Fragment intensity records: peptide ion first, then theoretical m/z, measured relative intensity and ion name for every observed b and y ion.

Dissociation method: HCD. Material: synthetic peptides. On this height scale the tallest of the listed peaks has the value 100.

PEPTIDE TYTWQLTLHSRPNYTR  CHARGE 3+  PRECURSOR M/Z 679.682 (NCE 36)
(175.1190 30) (y1),(265.1183 48) (b2)
(276.1666 4) (y2),(366.1660 13) (b3)
(439.2299 2) (y3),(447.2330 4) (y7 2+)
(515.7625 18) (y8 2+),(572.3045 17) (y9 2+)
(622.8284 46) (y10 2+),(650.3256 26) (y5)
(679.3704 90) (y11 2+),(743.3997 100) (y12 2+)
(806.4268 3) (y6),(836.4393 72) (y13 2+)
(886.9632 81) (y14 2+),(893.4588 3) (y7)
(968.4948 8) (y15 2+)

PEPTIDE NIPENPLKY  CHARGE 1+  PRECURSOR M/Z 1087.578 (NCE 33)
(228.1343 8) (b2),(310.1761 32) (y2)
(325.1870 21) (b3),(423.2602 5) (y3)
(454.2296 4) (b4),(520.3130 64) (y4)
(568.2725 7) (b5),(634.3559 25) (y5)
(665.3253 8) (b6),(763.3985 3) (y6)
(778.4094 5) (b7),(860.4512 100) (y7)
(973.5353 5) (y8)

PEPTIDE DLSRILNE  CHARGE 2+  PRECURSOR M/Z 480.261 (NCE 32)
(148.0604 31) (y1),(229.1183 69) (b2)
(262.1034 20) (y2),(472.2514 32) (b4)
(585.3355 52) (b5),(644.3726 6) (y5)
(698.4196 48) (b6),(731.4046 100) (y6)
(812.4625 27) (b7)

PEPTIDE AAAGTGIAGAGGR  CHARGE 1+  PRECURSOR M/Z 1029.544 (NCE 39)
(143.0815 20) (b2),(175.1190 100) (y1)
(214.1186 13) (b3),(232.1404 17) (y2)
(271.1401 35) (b4),(289.1619 32) (y3)
(360.1990 27) (y4),(372.1878 10) (b5)
(417.2205 50) (y5),(429.2092 70) (b6)
(488.2576 47) (y6),(542.2933 30) (b7)
(601.3416 17) (y7),(613.3304 8) (b8)
(658.3631 35) (y8),(670.3519 10) (b9)
(741.3890 8) (b10),(759.4108 10) (y9)
(798.4105 3) (b11),(816.4323 13) (y10)
(887.4694 12) (y11),(958.5065 8) (y12)

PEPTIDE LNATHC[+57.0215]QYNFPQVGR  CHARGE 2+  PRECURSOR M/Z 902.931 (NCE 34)
(175.1190 53) (y1),(228.1343 32) (b2)
(232.1404 33) (y2),(299.1714 17) (b3)
(331.2088 8) (y3),(400.2191 6) (b4)
(459.2674 7) (y4),(537.2780 23) (b5)
(556.3202 83) (y5),(697.3086 10) (b6)
(703.3251 31) (y11 2+),(703.3886 29) (y6)
(817.4315 37) (y7),(825.3672 10) (b7)
(980.4948 43) (y8),(1102.4735 13) (b9)
(1108.5535 59) (y9),(1249.5419 13) (b10)
(1268.5841 100) (y10),(1405.6429 36) (y11)
(1506.6907 8) (y12),(1573.7217 8) (b13)

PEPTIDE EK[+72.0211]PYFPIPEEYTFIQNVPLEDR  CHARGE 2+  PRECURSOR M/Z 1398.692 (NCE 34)
(175.1190 27) (y1),(290.1459 23) (y2)
(330.1660 62) (b2),(419.1885 5) (y3)
(427.2187 21) (b3),(532.2725 2) (y4)
(590.2820 11) (b4),(629.3253 100) (y5)
(728.3937 14) (y6),(733.3479 1) (b11 2+)
(737.3505 11) (b5),(834.4033 2) (b6)
(842.4366 18) (y7),(925.4520 2) (y15 2+)
(947.4873 2) (b7),(970.4952 29) (y8)
(1083.5793 16) (y9),(1104.0546 2) (y18 2+)
(1230.6477 15) (y10),(1331.6954 12) (y11)
(1494.7587 14) (y12),(1623.8013 7) (y13)
(1752.8439 2) (y14),(1849.8967 40) (y15)
(1962.9807 3) (y16)

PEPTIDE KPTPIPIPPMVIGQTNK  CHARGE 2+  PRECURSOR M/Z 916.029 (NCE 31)
(147.1128 6) (y1),(226.1550 31) (b2)
(261.1557 11) (y2),(327.2027 13) (b3)
(362.2034 12) (y3),(424.2554 1) (b4)
(490.2620 2) (y4),(536.8148 3) (b10 2+)
(537.3395 22) (b5),(542.7946 24) (y10 2+)
(547.2834 19) (y5),(586.3490 3) (b11 2+)
(634.3923 2) (b6),(642.8911 2) (b12 2+)
(647.8630 2) (y12 2+),(660.3675 11) (y6)
(671.4018 2) (b13 2+),(704.4050 1) (y13 2+)
(735.4311 2) (b14 2+),(747.4763 30) (b7)
(752.9315 1) (y14 2+),(759.4359 4) (y7)
(785.9549 2) (b15 2+),(803.4553 3) (y15 2+)
(844.5291 3) (b8),(851.9816 3) (y16 2+)
(890.4764 1) (y8),(987.5292 8) (y9)
(1072.6223 6) (b10),(1084.5819 100) (y10)
(1171.6908 15) (b11),(1197.6660 2) (y11)
(1284.7748 15) (b12),(1294.7188 53) (y12)
(1341.7963 6) (b13),(1407.8029 4) (y13)
(1469.8549 7) (b14),(1504.8556 19) (y14)
(1570.9026 4) (b15),(1605.9033 4) (y15)
(1684.9454 2) (b16),(1702.9561 2) (y16)

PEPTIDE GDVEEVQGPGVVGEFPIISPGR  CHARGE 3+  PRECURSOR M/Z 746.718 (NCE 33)
(175.1190 21) (y1),(232.1404 3) (y2)
(272.1241 7) (b3),(329.1932 8) (y3)
(370.2267 19) (y7 2+),(401.1667 4) (b4)
(416.2252 29) (y4),(443.7609 6) (y8 2+)
(529.3093 39) (y5),(530.2093 13) (b5)
(629.2777 10) (b6),(642.3933 20) (y6)
(739.4461 100) (y7),(814.3577 4) (b8)
(886.5145 19) (y8),(1015.5571 6) (y9)
(1072.5786 35) (y10),(1171.6470 16) (y11)
(1352.6328 5) (b14)

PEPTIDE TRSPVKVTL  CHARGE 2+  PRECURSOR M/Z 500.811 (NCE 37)
(132.1019 11) (y1),(221.6241 2) (b4 2+)
(233.1496 55) (y2),(258.1561 10) (b2)
(332.2180 1) (y3),(335.2057 2) (b6 2+)
(345.1881 12) (b3),(384.7400 48) (b7 2+)
(435.2638 11) (b8 2+),(442.2408 2) (b4)
(460.3130 3) (y4),(541.3093 100) (b5)
(669.4042 97) (b6),(768.4727 19) (b7)

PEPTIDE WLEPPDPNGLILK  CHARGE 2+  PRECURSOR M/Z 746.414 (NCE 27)
(147.1128 3) (y1),(260.1969 3) (y2)
(300.1707 32) (b2),(373.2809 1) (y3)
(429.2133 20) (b3),(483.7846 9) (y9 2+)
(532.3110 100) (y10 2+),(754.4822 21) (y7)
(869.5091 3) (y8),(966.5618 14) (y9)
(1063.6146 76) (y10),(1192.6572 15) (y11)
(1305.7413 3) (y12)